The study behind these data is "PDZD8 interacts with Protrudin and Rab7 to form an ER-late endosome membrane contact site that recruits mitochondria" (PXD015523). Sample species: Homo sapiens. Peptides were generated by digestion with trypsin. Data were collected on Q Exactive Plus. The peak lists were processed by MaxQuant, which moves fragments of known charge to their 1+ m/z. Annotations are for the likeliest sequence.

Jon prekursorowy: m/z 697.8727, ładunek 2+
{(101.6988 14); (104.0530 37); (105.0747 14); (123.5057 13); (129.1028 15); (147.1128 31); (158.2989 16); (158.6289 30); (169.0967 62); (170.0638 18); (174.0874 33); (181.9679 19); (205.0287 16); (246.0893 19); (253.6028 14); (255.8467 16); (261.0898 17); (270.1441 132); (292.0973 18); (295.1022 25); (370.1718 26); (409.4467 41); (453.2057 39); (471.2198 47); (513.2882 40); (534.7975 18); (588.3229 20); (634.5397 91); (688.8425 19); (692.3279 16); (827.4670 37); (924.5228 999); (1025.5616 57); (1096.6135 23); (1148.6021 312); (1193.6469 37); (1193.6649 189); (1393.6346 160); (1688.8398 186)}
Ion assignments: y7 827.47; y8 924.52; y9 1025.56; y9^2 513.29; y10 1096.61; y11 1193.66; b4 370.17; b5 471.22; y11-H2O^2 588.32; b5-H2O 453.21; a2 174.09; int(PA) 169.10; int(PAT) 270.14
Peptide call: NSPATPPNTLNLR - probable
Modified residues: none | Chemical formula: C59H99N19O20 | Theoretical neutral mass: 1393.7314 Da | Error: -0.4 ppm | Explained intensity: 58% | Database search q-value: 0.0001 | Source protein: Amyloid beta precursor protein binding family B member 2 (APBB2, Q92870) | Location: 30-42 | Taxon: Homo sapiens | Measured neutral mass: 1393.731 Da | Order taken from the database: N1-S2, P7-R13